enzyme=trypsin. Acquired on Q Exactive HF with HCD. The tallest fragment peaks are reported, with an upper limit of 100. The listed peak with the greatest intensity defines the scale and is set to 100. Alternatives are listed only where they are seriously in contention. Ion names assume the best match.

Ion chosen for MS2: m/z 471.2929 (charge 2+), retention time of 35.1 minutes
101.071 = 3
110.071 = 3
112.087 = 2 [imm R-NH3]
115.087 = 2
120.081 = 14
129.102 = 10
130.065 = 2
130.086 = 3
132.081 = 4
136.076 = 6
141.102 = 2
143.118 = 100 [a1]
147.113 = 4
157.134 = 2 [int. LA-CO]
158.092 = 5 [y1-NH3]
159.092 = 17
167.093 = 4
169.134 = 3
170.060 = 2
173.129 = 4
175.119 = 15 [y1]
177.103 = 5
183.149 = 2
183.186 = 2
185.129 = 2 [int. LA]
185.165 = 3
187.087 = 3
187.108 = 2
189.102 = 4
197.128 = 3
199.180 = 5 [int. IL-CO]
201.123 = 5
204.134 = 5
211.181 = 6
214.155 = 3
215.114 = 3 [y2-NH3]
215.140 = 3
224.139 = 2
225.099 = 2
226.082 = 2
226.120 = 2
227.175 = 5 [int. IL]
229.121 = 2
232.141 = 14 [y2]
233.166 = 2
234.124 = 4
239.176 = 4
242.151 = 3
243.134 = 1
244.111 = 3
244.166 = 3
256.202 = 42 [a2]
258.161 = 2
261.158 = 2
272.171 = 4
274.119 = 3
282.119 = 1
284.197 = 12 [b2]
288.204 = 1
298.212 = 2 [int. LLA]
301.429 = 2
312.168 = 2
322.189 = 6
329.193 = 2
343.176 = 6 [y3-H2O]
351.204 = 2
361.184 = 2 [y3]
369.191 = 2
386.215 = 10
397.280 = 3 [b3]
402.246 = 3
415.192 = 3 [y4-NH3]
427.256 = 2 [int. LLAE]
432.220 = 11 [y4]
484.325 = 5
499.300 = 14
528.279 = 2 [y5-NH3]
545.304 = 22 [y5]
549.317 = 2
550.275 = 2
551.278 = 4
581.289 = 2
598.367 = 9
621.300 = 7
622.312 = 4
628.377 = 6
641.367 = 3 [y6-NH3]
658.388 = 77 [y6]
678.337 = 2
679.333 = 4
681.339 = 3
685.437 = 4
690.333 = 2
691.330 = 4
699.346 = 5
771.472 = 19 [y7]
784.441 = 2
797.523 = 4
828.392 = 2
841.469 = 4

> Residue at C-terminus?
Arginine, symbol R.

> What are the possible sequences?
[Carbamidomethyl]-IILLAEGR
ID confidence: 90%

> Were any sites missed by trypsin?
No, none.

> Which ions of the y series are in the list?
y1, y2, y3, y4, y5, y6 and y7.